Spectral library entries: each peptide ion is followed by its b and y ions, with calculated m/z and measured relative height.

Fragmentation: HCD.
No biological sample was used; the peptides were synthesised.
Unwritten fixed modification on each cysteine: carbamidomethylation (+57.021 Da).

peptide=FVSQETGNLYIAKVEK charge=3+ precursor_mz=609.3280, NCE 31
147.113 273 y1
247.144 436 b2
276.155 80 y2
375.224 199 y3
503.319 73 y4
567.830 59 y10^2
574.356 392 y5
618.353 171 y11^2
682.875 229 y12^2
687.440 363 y6
790.420 999 y14^2
840.436 46 b15^2
850.503 508 y7
963.587 137 y8
1077.630 66 y9
1134.652 237 y10
1235.699 197 y11

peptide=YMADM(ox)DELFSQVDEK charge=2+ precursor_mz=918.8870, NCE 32
147.113 241 y1
276.155 453 y2
295.111 782 b2
366.148 120 b3
391.182 588 y3
481.175 118 b4
490.251 393 y4
618.309 180 y5
705.341 999 y6
743.237 85 b6
852.410 893 y7
872.280 66 b7
965.494 512 y8
985.364 74 b8
1094.536 321 y9
1209.563 377 y10
1356.599 98 y11
1471.626 143 y12
1542.663 253 y13

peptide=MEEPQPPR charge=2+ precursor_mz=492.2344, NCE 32
175.119 98 y1
261.090 420 b2
272.172 39 y2
297.672 207 y5^2
369.224 465 y3
390.133 84 b3
497.283 58 y4
594.336 999 y5
723.378 363 y6
852.421 238 y7

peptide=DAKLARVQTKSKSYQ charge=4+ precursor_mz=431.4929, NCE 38
147.076 999 y1
187.071 239 b2
310.140 165 y2
315.166 57 b3
328.198 137 b6^2
377.732 46 b7^2
397.172 27 y3
428.250 166 b4
432.574 18 y11^3
441.761 59 b8^2
442.933 40 b12^3
470.268 69 y12^3
471.944 16 b13^3
492.285 74 b9^2
499.287 39 b5
512.967 31 y13^3
525.267 56 y4
526.298 50 b14^3
556.333 91 b10^2
599.849 52 b11^2
612.299 159 y5
648.357 93 y11^2
655.389 54 b6
663.896 19 b12^2
704.899 112 y12^2
740.394 21 y6
754.457 29 b7
882.516 44 b8

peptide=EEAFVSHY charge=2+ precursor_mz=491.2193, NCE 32
182.081 81 y1
259.092 227 b2
319.140 847 y2
326.658 78 y5^2
330.130 53 b3
362.177 8 y6^2
406.172 999 y3
505.241 902 y4
652.309 460 y5
723.346 423 y6
852.389 33 y7

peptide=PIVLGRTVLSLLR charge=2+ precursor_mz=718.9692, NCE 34
175.119 999 y1
211.144 457 b2
288.203 52 y2
310.213 339 b3
401.287 38 y3
418.771 29 b8^2
423.297 75 b4
475.313 32 b9^2
479.314 36 y8^2
488.319 41 y4
518.829 87 b10^2
564.367 53 y10^2
601.403 26 y5
613.901 91 y11^2
636.419 69 b6
700.472 30 y6
801.519 143 y7
949.619 79 b9
1036.651 81 b10
1149.735 154 b11
1262.819 264 b12

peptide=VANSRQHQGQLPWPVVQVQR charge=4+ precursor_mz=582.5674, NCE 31
171.113 62 b2
175.119 81 y1
285.156 39 b3
303.178 59 y2
315.190 53 y5^2
369.520 40 b10^3
372.188 12 b4
397.207 30 b7^2
402.246 130 y3
413.251 333 y7^2
439.565 25 b12^3
461.236 42 b8^2
489.747 24 b9^2
501.592 50 b13^3
530.305 273 y4
533.943 18 b14^3
553.776 537 b10^2
610.318 999 b11^2
629.373 662 y5
656.347 33 b6
658.845 184 b12^2
728.441 231 y6
751.884 579 b13^2
793.406 44 b7
800.411 39 b14^2
825.494 433 y7
836.458 24 y14^2
849.945 75 b15^2
1106.545 21 b10
1219.629 68 b11

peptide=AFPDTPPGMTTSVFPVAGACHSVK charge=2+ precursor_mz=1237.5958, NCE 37
147.113 94 y1
333.213 152 y3
470.272 319 y4
630.303 227 y5
701.340 128 y6
758.361 190 y7
829.398 328 y8
971.979 564 y19^2
1025.520 999 y10
1172.588 381 y11
1358.688 179 y13
1459.736 113 y14
1560.784 101 y15

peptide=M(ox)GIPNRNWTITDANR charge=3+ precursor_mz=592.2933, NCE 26
175.119 24 y1
205.064 78 b2
288.640 5 y5^2
318.148 254 b3
360.199 48 y3
475.226 28 y4
493.237 27 b8^2
543.761 31 b9^2
576.274 146 y5
623.818 6 y10^2
680.839 9 y11^2
685.345 6 b6
689.358 101 y6
729.366 999 y12^2
785.908 24 y13^2
790.405 60 y7
799.388 6 b7
814.419 43 y14^2
985.467 10 b8
1086.515 23 b9

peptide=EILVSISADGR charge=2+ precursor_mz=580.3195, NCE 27
175.119 4 y1
232.140 86 y2
243.134 320 b2
347.167 24 y3
353.180 4 y7^2
356.218 250 b3
402.714 16 y8^2
418.204 65 y4
455.286 54 b4
459.256 24 y9^2
505.237 299 y5
542.318 24 b5
618.321 186 y6
655.403 4 b6
705.353 999 y7
742.435 4 b7
804.421 401 y8
917.505 350 y9

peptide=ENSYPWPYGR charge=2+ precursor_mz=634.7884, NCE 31
175.119 27 y1
232.140 28 y2
244.093 82 b2
331.125 100 b3
339.672 7 y5^2
388.198 64 y6^2
395.204 18 y3
469.730 16 y7^2
492.257 385 y4
494.188 3 b4
678.336 93 y5
775.389 999 y6
938.452 76 y7
1025.484 107 y8

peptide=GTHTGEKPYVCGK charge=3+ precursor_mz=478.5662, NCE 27
147.113 111 y1
159.076 86 b2
296.135 152 b3
362.178 999 y6^2
364.165 132 y3
397.183 128 b4
463.233 207 y4
519.258 236 y9^2
569.782 694 y10^2
583.247 268 b6
626.297 274 y5
638.311 259 y11^2
711.342 146 b7
723.349 562 y6

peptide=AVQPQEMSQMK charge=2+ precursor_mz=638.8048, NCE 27
147.113 78 y1
171.113 174 b2
278.153 21 y2
299.171 237 b3
406.212 11 y3
489.723 228 y8^2
493.244 94 y4
553.752 48 y9^2
624.284 59 y5
753.327 81 y6
881.386 36 y7
978.438 999 y8
1106.497 16 y9

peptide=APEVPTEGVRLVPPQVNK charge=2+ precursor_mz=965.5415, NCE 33
147.113 80 y1
169.097 188 b2
261.156 307 y2
298.140 810 b3
360.224 57 y3
397.208 300 b4
585.336 185 y5
682.388 999 y6
767.441 166 y14^2
785.933 70 b15^2
816.975 87 y15^2
1149.626 82 b11
1206.732 92 y11
1248.695 726 b12
1533.875 575 y14